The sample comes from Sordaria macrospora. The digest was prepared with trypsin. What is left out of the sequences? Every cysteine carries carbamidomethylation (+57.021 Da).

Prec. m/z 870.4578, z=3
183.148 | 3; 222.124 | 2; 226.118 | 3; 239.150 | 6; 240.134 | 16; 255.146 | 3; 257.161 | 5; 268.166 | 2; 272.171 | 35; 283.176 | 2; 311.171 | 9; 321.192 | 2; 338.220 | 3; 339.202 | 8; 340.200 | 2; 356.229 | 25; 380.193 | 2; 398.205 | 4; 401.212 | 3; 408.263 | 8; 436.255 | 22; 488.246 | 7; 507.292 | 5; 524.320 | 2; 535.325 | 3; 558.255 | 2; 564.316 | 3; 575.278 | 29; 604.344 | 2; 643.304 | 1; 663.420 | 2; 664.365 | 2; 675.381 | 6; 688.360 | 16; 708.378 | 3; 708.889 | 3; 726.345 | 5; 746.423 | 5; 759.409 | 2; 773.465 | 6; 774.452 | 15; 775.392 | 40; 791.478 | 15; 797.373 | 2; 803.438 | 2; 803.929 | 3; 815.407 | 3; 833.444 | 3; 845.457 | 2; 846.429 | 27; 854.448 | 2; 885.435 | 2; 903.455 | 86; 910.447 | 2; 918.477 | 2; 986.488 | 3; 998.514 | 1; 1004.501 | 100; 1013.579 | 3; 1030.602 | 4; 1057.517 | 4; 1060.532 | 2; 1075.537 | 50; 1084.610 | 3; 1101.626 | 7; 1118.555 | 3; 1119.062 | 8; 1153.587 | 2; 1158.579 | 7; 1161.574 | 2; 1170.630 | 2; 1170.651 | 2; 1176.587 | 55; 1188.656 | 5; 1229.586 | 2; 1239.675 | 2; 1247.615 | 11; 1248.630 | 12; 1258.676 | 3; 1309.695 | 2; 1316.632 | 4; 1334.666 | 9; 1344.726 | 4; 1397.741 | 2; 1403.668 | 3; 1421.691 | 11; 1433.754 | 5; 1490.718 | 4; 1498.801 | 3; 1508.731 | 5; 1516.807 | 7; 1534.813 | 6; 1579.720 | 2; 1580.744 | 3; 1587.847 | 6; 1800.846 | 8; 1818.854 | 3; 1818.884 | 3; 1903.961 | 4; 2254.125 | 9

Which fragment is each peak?
m/z 272.171: y2 +PR
m/z 401.212: y3 +E
m/z 488.246: y4 +S
m/z 575.278: y5 +S
m/z 688.360: y6 +I
m/z 775.392: y7 +S
m/z 846.429: y8 +A
m/z 903.455: y9 +G
m/z 1004.501: y10 +T
m/z 1075.537: y11 +A
m/z 1176.587: y12 +T
m/z 1247.615: y13 +A
m/z 1334.666: y14 +S
m/z 1421.691: y15 +S
m/z 1508.731: y16 +S
m/z 1818.884: y20
m/z 2254.125: y25
m/z 257.161: b2 +QK
m/z 356.229: b3 +V
m/z 524.320: b5 +PA
m/z 791.478: b8 +GPI
m/z 1030.602: b11 +PAA
m/z 1101.626: b12 +A
m/z 1188.656: b13 +S
m/z 1534.813: b17
m/z 803.438: b18(2+) +A
m/z 255.146: y2-NH3
m/z 558.255: y5-NH3
m/z 885.435: y9-H2O
m/z 986.488: y10-H2O
m/z 1057.517: y11-H2O
m/z 1158.579: y12-H2O
m/z 1316.632: y14-H2O
m/z 1403.668: y15-H2O
m/z 1490.718: y16-H2O
m/z 1118.555: y25-H2O(2+)
m/z 1119.062: y25-NH3(2+)
m/z 239.150: b2-H2O
m/z 240.134: b2-NH3
m/z 338.220: b3-H2O
m/z 339.202: b3-NH3
m/z 436.255: b4-NH3
m/z 507.292: b5-NH3
m/z 564.316: b6-NH3
m/z 773.465: b8-H2O
m/z 774.452: b8-NH3
m/z 1013.579: b11-NH3
m/z 1084.610: b12-NH3
m/z 1170.651: b13-H2O
m/z 1258.676: b14-NH3
m/z 1344.726: b15-H2O
m/z 708.378: b16-H2O(2+)
m/z 1516.807: b17-H2O
m/z 759.409: b17-NH3(2+)
m/z 1587.847: b18-H2O
m/z 1903.961: b22-H2O
m/z 226.118: int PAG
m/z 268.166: int VPA
m/z 311.171: int PAAA
m/z 398.205: int PAAAS

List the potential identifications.
QKVPAGPIPAAASSSATATGASISSEPR (99%)

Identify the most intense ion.
The signal at m/z 1004.501 is annotated y10: the last 10 residues (TGASISSEPR), charge 1+.

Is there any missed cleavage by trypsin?
The count is 1, after K2.

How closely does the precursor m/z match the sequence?
The calculated value is m/z 870.4558, and the resulting error is +2.3 ppm.

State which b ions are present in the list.
b2, b3, b5, b8, b11, b12, b13, b17 and b18.